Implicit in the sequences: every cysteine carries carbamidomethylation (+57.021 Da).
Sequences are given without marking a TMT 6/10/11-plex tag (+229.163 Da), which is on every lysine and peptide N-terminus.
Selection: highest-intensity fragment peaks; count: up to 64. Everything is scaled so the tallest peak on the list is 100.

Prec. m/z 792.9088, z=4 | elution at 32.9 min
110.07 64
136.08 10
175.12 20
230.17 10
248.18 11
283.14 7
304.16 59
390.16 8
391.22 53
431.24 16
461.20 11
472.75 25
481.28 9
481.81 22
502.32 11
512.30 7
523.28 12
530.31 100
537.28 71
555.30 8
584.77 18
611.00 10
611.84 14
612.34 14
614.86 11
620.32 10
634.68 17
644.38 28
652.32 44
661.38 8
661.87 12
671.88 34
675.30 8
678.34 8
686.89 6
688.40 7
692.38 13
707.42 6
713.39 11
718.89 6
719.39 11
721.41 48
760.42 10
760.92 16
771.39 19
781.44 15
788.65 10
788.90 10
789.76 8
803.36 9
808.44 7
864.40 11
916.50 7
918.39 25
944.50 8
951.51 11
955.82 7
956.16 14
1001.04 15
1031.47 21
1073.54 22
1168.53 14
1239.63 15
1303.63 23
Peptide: KFLDEHNVPYEAVHLDQAQGDER 0.99
Precursor error: +0.6 ppm | Intensity explained: 44% | Cleavages seen: 13 of 22 | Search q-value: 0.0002 | Protein: Glutaredoxin family protein (DQK91_14915, A0A6P1ZF32) | Protein positions: 28-50 | Species: Oceanidesulfovibrio marinus | Order taken from the database: K1-D4, E5-H6, P9-E11, A18-D21
Marked peaks:
175.12	y1
304.16	y2
675.30	y6
803.36	y7
918.39	y8
1031.47	y9
1168.53	y10
584.77	y10^2
864.40	y15^2
481.81	b4^2
614.86	b6^2
671.88	b7^2
721.41	b8^2
481.28	b8^3
611.00	b11^3
951.51	b12^2
634.68	b12^3
1001.04	b13^2
713.39	b14^3
955.82	b21^3
788.65	prec-NH3^4
390.16	internal-PYE
461.20	internal-PYEA
110.07	H immonium
136.08	Y immonium
230.17	tag ion
788.90	prec-NH3^4+i
956.16	b21^3+i
Probably mixed in: TEALHYEPGQAM(ox)DLASLER (3+), giving b4 644.38, y6 688.40, b5 781.44, b6 944.50, b7 1073.54, y12 1303.63

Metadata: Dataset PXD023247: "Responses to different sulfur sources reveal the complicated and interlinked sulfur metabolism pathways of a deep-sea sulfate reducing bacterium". The sample originates from Oceanidesulfovibrio marinus. Experimental condition: run type: fraction series; strain: CS1; material: cells. Digestion enzyme: trypsin. Tandem mass spectra were obtained on Q Exactive Plus by means of HCD fragmentation.